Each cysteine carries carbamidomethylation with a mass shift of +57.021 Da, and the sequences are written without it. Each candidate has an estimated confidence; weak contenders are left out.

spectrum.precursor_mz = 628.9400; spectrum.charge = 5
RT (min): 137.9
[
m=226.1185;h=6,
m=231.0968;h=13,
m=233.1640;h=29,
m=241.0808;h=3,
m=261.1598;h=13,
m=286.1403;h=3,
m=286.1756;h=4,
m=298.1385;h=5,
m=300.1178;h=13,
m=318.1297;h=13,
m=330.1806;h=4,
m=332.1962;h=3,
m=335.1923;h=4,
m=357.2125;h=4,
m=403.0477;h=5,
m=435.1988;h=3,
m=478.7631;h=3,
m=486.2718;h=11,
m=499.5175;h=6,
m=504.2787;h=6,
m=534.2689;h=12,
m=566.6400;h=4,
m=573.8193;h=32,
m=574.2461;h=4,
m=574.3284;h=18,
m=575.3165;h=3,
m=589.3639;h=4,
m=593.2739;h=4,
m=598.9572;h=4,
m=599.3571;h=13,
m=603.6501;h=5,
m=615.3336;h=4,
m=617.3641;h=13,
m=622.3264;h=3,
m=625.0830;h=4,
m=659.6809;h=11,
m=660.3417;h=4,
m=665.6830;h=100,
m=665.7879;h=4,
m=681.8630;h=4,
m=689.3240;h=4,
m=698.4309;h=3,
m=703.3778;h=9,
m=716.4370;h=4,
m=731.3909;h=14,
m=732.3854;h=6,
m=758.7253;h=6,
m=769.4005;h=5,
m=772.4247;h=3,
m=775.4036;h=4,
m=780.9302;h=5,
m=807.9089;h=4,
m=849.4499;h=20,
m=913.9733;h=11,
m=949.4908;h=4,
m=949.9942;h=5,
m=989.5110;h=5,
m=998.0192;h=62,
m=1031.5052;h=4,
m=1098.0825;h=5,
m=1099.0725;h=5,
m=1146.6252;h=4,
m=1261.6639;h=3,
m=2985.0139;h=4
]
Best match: FLATALVTESIPAEHVVTDSPIKKEESTK (confidence 99%)
Calculated mass: 3139.6653 Da; Matched intensity: 79%; Cleavages seen: 19 of 28; Source protein: Versican core protein (VCAN, P13611); Neutral mass: 3139.664 Da; Order not fixed by the main ion series: F1-L2, T4-A5, S20-K24, S27-K29
Fragment annotation:
m/z 335.19: y3+
m/z 593.27: y5+
m/z 573.82: y10++
m/z 1261.66: y11+
m/z 681.86: y12++
m/z 731.39: y13++
m/z 780.93: y14++
m/z 849.45: y15++
m/z 566.64: y15+++
m/z 913.97: y16++
m/z 949.49: y17++
m/z 665.68: y18+++
m/z 703.38: y19+++
m/z 1098.08: y20++
m/z 732.39: y20+++
m/z 775.40: y21+++
m/z 261.16: b2+
m/z 332.20: b3+
m/z 504.28: b5+
m/z 617.36: b6+
m/z 716.44: b7+
m/z 1146.63: b11+
m/z 998.02: b19++
m/z 622.33: y11-H2O++
m/z 772.42: y14-NH3++
m/z 989.51: y18-NH3++
m/z 486.27: b5-H2O+
m/z 599.36: b6-H2O+
m/z 698.43: b7-H2O+
m/z 233.16: a2+
m/z 231.10: internal TE
m/z 286.18: internal LAT
m/z 298.14: internal PAE
m/z 300.12: internal DSP
m/z 318.13: internal TES
m/z 357.21: internal LATA
m/z 435.20: internal PAEH
m/z 534.27: internal PAEHV
m/z 949.99: y17++ iso1

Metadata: Species sampled: Homo sapiens. Recorded for this sample: material: saphenous vein tissue; clinical group: varicose vein; extract: 4 M guanidine hydrochloride extract. Tandem mass spectra were obtained by HCD.